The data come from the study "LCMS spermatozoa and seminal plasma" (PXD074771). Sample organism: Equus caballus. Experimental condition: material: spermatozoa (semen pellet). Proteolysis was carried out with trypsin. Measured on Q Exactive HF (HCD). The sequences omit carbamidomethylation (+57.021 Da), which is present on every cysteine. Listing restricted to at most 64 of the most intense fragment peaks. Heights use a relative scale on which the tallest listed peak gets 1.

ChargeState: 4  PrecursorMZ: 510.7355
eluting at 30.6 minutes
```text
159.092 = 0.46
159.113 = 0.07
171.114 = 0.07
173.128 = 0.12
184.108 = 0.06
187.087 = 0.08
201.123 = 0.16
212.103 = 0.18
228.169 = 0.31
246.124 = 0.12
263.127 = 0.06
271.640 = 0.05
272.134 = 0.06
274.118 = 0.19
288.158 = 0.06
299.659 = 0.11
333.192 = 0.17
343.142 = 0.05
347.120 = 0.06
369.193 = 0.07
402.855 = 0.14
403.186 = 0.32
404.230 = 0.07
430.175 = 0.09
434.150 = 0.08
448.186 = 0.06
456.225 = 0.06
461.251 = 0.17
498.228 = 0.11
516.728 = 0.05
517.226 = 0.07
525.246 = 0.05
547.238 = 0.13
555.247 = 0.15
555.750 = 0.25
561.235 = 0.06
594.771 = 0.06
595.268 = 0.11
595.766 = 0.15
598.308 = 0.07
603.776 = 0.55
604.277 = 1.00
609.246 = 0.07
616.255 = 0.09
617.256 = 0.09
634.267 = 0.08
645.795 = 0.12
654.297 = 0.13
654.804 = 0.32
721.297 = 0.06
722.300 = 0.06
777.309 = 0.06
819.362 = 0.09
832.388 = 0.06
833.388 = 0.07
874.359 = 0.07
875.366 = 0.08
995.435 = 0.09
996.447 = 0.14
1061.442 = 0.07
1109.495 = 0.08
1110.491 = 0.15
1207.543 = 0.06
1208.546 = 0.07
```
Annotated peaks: 333.192: y2 +WK | 404.230: y3 +A | 461.251: y4 +G | 598.308: y5 +H | 299.659: y5^2 | 832.388: y7 +D(-18.01)H | 995.435: y8 +Y | 498.228: y8^2 | 1109.495: y9 +N | 555.247: y9^2 | 603.776: y10^2 +P | 402.855: y10^3 | 654.297: y11^2 +T | 201.123: b2 +IS | 547.238: b4 +WC | 634.267: b5 +S | 1208.546: b10 | 594.771: y10-H2O^2 | 595.268: y10-NH3^2 | 645.795: y11-NH3^2 | 369.193: b3-H2O | 616.255: b5-H2O | 173.128: a2 | 184.108: PN-CO internal | 212.103: PN internal | 246.124: SW-CO internal | 274.118: SW internal | 288.158: SVT internal | 347.120: WC internal | 403.186: HHGA internal | 434.150: SWC internal | 448.186: CSVT internal | 609.246: PNYD(-18.01)H internal | 159.092: imm W | 595.766: y10-NH3^2 isotope
Suggested sequence: ISWCSVTPNYD(-18.01)HHGAWK (prob. 85%) or anything else (prob. 15%)
Mods: dehydration on D11 | Calculated mass: 2038.9108 Da | Error: +1.0 ppm | Share of listed intensity explained: 56% | Order not fixed by the main ion series: I1-S2, W3-C4, D11-H12, W16-K17